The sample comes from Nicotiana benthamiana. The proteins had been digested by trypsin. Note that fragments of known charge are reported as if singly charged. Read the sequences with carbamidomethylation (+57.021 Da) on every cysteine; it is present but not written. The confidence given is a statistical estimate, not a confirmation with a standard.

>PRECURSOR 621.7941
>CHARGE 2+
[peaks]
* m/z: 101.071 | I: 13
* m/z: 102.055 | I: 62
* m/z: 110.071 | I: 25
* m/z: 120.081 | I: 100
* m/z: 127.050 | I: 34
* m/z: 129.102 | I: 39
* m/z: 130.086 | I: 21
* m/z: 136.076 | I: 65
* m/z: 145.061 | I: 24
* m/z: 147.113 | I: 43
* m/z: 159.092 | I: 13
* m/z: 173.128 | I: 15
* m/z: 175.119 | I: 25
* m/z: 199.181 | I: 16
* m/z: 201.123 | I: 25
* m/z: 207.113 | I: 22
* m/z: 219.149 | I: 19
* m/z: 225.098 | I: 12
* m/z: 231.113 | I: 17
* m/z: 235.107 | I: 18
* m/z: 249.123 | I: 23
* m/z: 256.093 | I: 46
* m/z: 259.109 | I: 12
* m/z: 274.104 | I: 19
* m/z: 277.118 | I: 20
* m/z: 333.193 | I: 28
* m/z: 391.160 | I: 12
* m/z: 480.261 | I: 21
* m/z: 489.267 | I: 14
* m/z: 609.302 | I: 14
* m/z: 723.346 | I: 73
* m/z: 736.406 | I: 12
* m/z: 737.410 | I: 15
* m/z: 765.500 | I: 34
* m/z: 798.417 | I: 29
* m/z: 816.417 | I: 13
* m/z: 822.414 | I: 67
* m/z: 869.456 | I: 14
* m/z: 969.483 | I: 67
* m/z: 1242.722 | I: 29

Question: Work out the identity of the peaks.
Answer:
| m/z | ion |
|---|---|
| 147.113 | y1 +K |
| 333.193 | y2 +W |
| 480.261 | y3 +F |
| 609.302 | y4 +E |
| 723.346 | y5 +N |
| 822.414 | y6 +V |
| 969.483 | y7 +F |
| 145.061 | b2 +GS |
| 274.104 | b3 +E |
| 129.102 | y1-H2O |
| 130.086 | y1-NH3 |
| 127.050 | b2-H2O |
| 256.093 | b3-H2O |
| 249.123 | int. EF-CO |
| 259.109 | int. EF-H2O |
| 277.118 | int. EF |
| 391.160 | int. NEF |
| 102.055 | E immonium |
| 120.081 | F immonium |
| 159.092 | W immonium |

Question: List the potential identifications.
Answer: GSEFVNEFWK (99%)

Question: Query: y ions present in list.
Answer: y1, y2, y3, y4, y5, y6 and y7.